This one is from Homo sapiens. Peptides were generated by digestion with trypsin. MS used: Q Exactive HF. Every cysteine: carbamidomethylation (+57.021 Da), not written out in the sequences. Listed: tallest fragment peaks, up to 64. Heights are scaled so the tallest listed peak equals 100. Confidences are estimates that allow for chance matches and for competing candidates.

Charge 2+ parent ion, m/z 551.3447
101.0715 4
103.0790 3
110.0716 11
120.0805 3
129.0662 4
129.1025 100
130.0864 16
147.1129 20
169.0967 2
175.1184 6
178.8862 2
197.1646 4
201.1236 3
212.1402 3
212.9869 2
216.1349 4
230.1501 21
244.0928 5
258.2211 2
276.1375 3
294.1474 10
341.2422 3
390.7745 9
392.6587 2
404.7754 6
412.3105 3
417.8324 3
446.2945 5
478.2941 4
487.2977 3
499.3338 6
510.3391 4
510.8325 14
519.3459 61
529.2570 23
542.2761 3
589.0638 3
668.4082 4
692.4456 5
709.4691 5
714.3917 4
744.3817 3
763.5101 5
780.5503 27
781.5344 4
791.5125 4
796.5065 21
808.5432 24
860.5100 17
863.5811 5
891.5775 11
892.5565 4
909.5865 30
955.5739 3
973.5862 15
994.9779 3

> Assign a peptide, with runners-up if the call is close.
KLTRPLVM(ox)K 99%

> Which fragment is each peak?
m/z 129.10: y1-H2O
m/z 130.09: y1-NH3
m/z 147.11: y1
m/z 230.15: y2-CH4SO
m/z 276.14: y2-H2O
m/z 294.15: y2
m/z 404.78: b7^2
m/z 478.29: b8^2
m/z 487.30: y8^2
m/z 499.33: b4
m/z 519.35: prec-CH4SO^2
m/z 692.45: b6-NH3
m/z 709.47: b6
m/z 780.55: a7
m/z 791.51: b7-NH3
m/z 796.51: y7-CH4SO
m/z 808.54: b7
m/z 860.51: y7
m/z 891.58: b8-CH4SO
m/z 909.59: y8-CH4SO
m/z 955.57: b8
m/z 973.59: y8

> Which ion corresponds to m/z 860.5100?
The signal at m/z 860.5100 is annotated y7: the last 7 residues (TRPLVMK), charge 1+.

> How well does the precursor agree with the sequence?
Against the calculated m/z of 551.3443, the error is +0.8 ppm.

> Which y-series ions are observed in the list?
y1, y2, y7 and y8.

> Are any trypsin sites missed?
Missed cleavages: 1; C-terminal to K1.